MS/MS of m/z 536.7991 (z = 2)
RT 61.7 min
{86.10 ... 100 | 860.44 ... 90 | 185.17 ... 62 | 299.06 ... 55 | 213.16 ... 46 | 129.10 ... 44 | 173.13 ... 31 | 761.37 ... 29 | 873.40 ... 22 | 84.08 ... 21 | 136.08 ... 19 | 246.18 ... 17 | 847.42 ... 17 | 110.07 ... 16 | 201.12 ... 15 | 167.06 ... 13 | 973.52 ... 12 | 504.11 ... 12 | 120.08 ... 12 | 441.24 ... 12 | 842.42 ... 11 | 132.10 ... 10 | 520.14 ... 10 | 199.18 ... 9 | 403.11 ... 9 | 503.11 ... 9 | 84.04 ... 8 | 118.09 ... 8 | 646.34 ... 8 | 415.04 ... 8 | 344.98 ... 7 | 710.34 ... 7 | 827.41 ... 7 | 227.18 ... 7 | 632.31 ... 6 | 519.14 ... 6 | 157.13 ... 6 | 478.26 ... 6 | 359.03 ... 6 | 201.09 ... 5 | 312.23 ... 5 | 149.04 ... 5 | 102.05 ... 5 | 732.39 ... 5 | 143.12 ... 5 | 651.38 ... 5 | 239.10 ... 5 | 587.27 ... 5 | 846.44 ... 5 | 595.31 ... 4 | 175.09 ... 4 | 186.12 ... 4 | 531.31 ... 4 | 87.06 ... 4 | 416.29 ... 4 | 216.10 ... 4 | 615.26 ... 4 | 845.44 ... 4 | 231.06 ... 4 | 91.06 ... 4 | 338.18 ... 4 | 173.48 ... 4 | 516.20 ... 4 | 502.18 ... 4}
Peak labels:
mz,ion
84.08,K-17 immonium
86.10,L/I immonium
118.09,y1
185.17,a2
213.16,b2
231.06,int DD
246.18,y2
312.23,b3
403.11,int DDDG
416.29,y4
478.26,b9^2
531.31,y5
646.34,y6
761.37,y7
827.41,b8
842.42,y8-18
860.44,y8
973.52,y9
Ranking:
1) VLVDDDGIKV	secure
Modified residues: none; Calculated monoisotopic mass: 1071.5812 Da; Share of listed intensity explained: 49%; Backbone bonds with an ion: 8 of 9; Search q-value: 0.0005; From protein: Transmembrane protein 106C (TMEM106C, Q9BVX2); Residues: 111-120; Taxon: Homo sapiens; Neutral mass: 1071.584 Da; Order not shown by the fragments: G7-I8

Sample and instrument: The sample comes from Homo sapiens. These are peptides measured without any protease digest. The peptide ions were fragmented by HCD; the mass spectrometer was Orbitrap Fusion.